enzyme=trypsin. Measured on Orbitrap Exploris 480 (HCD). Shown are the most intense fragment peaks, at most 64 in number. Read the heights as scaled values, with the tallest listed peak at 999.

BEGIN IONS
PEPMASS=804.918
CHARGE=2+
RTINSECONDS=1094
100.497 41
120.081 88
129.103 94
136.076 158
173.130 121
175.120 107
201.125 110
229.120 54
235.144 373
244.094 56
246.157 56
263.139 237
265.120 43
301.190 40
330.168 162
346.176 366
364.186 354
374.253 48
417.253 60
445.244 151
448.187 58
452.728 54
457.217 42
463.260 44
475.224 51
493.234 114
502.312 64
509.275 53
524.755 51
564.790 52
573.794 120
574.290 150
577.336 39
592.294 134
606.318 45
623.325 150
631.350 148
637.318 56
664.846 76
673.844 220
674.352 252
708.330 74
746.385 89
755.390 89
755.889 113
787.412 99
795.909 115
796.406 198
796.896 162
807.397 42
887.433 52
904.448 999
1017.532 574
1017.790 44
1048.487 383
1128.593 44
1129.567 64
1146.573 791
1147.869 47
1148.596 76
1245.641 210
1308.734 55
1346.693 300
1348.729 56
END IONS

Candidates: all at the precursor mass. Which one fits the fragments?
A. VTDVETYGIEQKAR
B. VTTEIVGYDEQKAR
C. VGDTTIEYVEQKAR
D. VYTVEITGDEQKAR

The peptide is VYTVEITGDEQKAR (D).

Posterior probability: 99%
Identified fragments:
904.448 y8
1146.573 y10
1017.532 y9
235.144 a2
346.176 b3-H2O
364.186 b3
1346.693 y12
263.139 b2
673.844 y12(2+)
1245.641 y11
796.406 parent-NH3(2+)
330.168 internal TVE
136.076 immonium Y
445.244 b4-H2O
574.290 b5-H2O
623.325 y11(2+)
631.350 y5
592.294 b5
173.130 internal TV-CO
573.794 y10(2+)
795.909 parent-H2O(2+)
493.234 internal YTVE
755.889 y13(2+) isotope
201.125 internal TV
175.120 y1
755.390 y13(2+)
746.385 y6
664.846 y12-H2O(2+)
502.312 y4
1129.567 y10-NH3
246.157 y2
452.728 y8(2+)
229.120 internal VE
509.275 y9(2+)
887.433 y8-NH3
564.790 y10-H2O(2+)
374.253 y3
463.260 b4
265.120 internal YT